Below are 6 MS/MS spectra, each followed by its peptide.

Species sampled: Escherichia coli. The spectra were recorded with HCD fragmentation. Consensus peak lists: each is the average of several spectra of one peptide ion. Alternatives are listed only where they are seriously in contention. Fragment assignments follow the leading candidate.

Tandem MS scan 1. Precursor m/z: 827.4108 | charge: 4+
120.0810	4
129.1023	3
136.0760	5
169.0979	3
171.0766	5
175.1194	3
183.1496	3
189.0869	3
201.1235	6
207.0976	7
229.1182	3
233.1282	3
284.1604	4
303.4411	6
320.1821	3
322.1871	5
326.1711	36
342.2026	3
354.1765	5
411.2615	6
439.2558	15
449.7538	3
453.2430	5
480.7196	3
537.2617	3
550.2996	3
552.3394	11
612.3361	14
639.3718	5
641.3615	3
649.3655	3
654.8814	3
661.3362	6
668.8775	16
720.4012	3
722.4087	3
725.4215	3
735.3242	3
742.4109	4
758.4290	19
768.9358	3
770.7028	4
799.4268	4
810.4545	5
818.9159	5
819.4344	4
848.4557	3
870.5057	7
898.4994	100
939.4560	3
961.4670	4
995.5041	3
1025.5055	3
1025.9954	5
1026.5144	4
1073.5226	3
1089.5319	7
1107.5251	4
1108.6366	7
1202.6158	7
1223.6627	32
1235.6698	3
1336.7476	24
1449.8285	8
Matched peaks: 175.1194 [y1 +R], 322.1871 [y2 +F], 550.2996 [y4 +LD], 649.3655 [y5 +V], 720.4012 [y6 +A], 848.4557 [y7 +Q], 995.5041 [y8 +M(+15.99)], 229.1182 [b3^2 +YRH], 735.3242 [b5 +DY], 480.7196 [b7^2 +PQ], 1073.5226 [b8 +L], 537.2617 [b8^2], 939.4560 [y17-NH3^2], 120.0810 [immonium F], 136.0760 [immonium Y]
Proposed peptides:
* YRHDYPQLPIELSVGNSQDVM(+15.99)QAVLDFR, 90%

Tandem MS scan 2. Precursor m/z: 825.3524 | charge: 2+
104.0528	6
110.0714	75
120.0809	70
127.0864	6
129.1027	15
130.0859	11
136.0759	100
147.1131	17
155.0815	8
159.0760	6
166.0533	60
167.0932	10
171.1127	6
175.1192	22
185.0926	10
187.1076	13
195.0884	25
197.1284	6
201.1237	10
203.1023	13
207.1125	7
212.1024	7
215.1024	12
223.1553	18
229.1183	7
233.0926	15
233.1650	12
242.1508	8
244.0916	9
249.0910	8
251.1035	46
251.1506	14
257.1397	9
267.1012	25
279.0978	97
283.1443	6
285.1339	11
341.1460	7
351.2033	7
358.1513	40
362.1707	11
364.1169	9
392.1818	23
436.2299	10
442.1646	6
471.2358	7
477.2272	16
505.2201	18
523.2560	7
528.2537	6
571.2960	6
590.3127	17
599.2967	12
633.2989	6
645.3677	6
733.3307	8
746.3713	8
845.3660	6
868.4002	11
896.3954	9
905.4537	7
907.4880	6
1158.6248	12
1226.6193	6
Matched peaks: 166.0533 [y1 +M(+15.99)], 267.1012 [y2 +T], 279.0978 [b2 +YD], 392.1818 [b3 +L], 896.3954 [b7], 203.1023 [y2-CH4SO], 249.0910 [y2-H2O], 364.1169 [y3-H2O], 251.1035 [a2], 868.4002 [a7], 167.0932 [GH-CO internal], 171.1127 [IG internal], 195.0884 [GH internal], 201.1237 [DL-CO internal], 223.1553 [HI-CO internal], 229.1183 [DL internal], 242.1508 [IGA internal], 251.1506 [HI internal], 358.1513 [YGH internal], 471.2358 [YGHI internal], 505.2201 [FYGH internal], 104.0528 [immonium M], 110.0714 [immonium H], 120.0809 [immonium F], 136.0759 [immonium Y]
Proposed peptides:
* YDLFYGHIGAMDTM(+15.99), 90%

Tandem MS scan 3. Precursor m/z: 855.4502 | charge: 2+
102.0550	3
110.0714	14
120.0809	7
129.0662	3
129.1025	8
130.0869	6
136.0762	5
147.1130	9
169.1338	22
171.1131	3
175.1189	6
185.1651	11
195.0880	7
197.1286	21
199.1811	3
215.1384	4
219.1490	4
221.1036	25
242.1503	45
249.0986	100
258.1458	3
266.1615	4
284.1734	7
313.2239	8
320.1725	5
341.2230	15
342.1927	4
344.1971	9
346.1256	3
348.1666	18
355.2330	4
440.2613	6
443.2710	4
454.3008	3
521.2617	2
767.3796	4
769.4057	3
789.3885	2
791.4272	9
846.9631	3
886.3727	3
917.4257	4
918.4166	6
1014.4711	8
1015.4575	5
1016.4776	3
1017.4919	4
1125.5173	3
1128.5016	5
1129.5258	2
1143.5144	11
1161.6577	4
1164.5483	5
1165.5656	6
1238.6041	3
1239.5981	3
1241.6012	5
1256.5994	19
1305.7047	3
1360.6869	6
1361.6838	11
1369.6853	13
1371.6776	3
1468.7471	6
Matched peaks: 147.1130 [y1 +K], 1014.4711 [y10], 1143.5144 [y11 +E], 1256.5994 [y12 +L], 1369.6853 [y13 +I], 1468.7471 [y14 +V], 791.4272 [y15^2 +L], 129.0662 [b2 +GA], 242.1503 [b3 +L], 341.2230 [b4 +V], 454.3008 [b5 +I], 129.1025 [y1-H2O], 130.0869 [y1-NH3], 313.2239 [a4], 102.0550 [immonium E], 1015.4575 [y10+i], 1016.4776 [y10+2i], 1017.4919 [y10+3i]
Proposed peptides:
* GALVILESTSPVGSTEK, carrying a sodium ion in place of a proton (+21.982 Da) at an undetermined site, 90%

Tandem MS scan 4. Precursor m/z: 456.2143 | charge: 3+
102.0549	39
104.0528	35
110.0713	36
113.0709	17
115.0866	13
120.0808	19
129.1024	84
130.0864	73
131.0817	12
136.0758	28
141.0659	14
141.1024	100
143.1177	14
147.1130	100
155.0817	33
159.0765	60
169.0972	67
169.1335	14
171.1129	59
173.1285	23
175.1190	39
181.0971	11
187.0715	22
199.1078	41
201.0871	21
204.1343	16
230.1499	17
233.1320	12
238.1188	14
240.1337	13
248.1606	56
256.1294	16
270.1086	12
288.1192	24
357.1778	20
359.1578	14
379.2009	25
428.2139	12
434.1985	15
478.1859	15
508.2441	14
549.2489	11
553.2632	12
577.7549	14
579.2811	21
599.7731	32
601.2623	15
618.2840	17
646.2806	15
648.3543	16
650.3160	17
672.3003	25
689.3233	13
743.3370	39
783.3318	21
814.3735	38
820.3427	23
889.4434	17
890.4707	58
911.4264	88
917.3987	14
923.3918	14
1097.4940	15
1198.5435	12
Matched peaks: 601.2623 [y5], 672.3003 [y6 +A], 743.3370 [y7 +A], 814.3735 [y8 +A], 911.4264 [y9 +P], 549.2489 [y11^2 +GE], 599.7731 [y12^2 +T], 169.0972 [b2 +AP], 553.2632 [b6], 1097.4940 [b12], 1198.5435 [b13 +T], 141.1024 [a2], 238.1188 [PTG-H2O internal], 240.1337 [PAA internal], 256.1294 [PTG internal], 270.1086 [TGE-H2O internal], 288.1192 [TGE internal], 102.0549 [immonium E], 104.0528 [immonium M]
Proposed peptides:
* APTGEPAAAAEMTK with a sodium ion in place of a proton (+21.982 Da) (unlocalised), 99%

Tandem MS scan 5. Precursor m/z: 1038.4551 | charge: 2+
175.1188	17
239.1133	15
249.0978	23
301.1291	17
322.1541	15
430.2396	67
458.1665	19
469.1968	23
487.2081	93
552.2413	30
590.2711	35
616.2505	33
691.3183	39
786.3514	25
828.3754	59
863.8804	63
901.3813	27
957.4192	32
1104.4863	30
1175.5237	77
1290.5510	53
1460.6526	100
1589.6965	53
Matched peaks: 175.1188 [y1 +R], 430.2396 [y4 +PTG], 590.2711 [y5 +C(+57.02)], 691.3183 [y6 +T], 828.3754 [y7 +H], 957.4192 [y8 +E], 1104.4863 [y9 +F], 1175.5237 [y10 +A], 1290.5510 [y11 +D], 1460.6526 [y13 +GL], 1589.6965 [y14 +E], 863.8804 [y15^2 +H], 487.2081 [b3 +WYH], 616.2505 [b4 +E], 786.3514 [b6 +GL], 901.3813 [b7 +D], 469.1968 [b3-H2O], 322.1541 [a2], 239.1133 [HT internal], 301.1291 [YH internal]
Proposed peptides:
* WYHEGLDAFEHTC(+57.02)PTGR, 99%

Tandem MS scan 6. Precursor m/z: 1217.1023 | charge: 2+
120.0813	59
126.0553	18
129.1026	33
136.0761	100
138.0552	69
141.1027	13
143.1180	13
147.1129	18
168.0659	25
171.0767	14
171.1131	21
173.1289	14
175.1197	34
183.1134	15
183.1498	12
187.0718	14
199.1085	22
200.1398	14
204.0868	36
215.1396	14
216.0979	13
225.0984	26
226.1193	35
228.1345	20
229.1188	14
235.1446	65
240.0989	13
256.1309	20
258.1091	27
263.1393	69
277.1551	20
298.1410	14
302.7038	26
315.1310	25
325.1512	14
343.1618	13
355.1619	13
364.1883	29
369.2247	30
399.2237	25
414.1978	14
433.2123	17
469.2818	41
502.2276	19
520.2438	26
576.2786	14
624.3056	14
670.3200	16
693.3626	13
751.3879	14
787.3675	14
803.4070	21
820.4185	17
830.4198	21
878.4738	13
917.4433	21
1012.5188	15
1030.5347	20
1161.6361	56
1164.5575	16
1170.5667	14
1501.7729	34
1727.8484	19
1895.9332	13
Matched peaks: 469.2818 [y4], 878.4738 [y7 +YFV], 1161.6361 [y10 +PSV], 1501.7729 [y13 +PQD], 751.3879 [y13^2], 1727.8484 [y15 +PE], 1895.9332 [y17 +PA], 263.1393 [b2 +YV], 364.1883 [b3 +T], 803.4070 [b8], 433.2123 [b4-H2O], 520.2438 [b5-H2O], 235.1446 [a2], 256.1309 [SPA internal], 298.1410 [APE internal], 343.1618 [SSPA internal], 355.1619 [EPQ internal], 624.3056 [PQDPSV internal], 693.3626 [PSVYFV internal], 120.0813 [immonium F], 136.0761 [immonium Y]
Proposed peptides:
* YVTSSPAPEPQDPSVYFVHSIL, 90%